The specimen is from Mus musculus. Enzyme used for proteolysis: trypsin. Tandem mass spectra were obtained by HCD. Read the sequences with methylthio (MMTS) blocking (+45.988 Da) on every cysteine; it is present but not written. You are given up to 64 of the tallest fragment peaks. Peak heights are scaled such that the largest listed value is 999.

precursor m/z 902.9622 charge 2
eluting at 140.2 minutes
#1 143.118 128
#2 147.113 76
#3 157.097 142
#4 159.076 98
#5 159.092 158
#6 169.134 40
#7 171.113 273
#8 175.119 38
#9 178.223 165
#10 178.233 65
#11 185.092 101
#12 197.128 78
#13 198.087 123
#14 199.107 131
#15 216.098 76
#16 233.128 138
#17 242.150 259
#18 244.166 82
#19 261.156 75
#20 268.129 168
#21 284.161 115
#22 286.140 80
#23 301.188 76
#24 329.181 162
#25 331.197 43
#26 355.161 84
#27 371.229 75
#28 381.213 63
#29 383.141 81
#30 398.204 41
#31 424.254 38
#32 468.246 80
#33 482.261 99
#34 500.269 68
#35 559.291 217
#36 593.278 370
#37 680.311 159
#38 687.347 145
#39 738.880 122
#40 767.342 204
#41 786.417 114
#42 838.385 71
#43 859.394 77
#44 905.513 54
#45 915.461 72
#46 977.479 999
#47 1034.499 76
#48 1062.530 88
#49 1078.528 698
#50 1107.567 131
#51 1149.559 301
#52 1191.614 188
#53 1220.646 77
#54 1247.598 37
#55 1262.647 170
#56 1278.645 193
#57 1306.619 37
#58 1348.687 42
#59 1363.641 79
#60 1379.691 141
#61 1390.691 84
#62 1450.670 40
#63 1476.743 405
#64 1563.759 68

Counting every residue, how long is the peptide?
Residues: 18.

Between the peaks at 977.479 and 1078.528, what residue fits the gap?
The peaks are 101.049 apart, matching threonine (T) with residue mass 101.048.

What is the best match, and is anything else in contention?
GLASPTSITPISSPLCSK (99%)

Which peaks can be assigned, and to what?
143.118 → a2
147.113 → y1
157.097 → internal SP-CO
159.076 → internal AS
171.113 → b2
185.092 → internal SP
199.107 → internal PT
242.150 → b3
268.129 → internal SPT-H2O
286.140 → internal SPT
301.188 → a4
329.181 → b4
383.141 → y3
482.261 → internal PISSP
500.269 → internal PTSIT
593.278 → y5
680.311 → y6
738.880 → y14++
767.342 → y7
977.479 → y9
1078.528 → y10
1191.614 → y11
1278.645 → y12
1379.691 → y13
1476.743 → y14

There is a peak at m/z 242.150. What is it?
The annotation at m/z 242.150 is b3, which stands for the first 3 residues (GLA), charge 1+.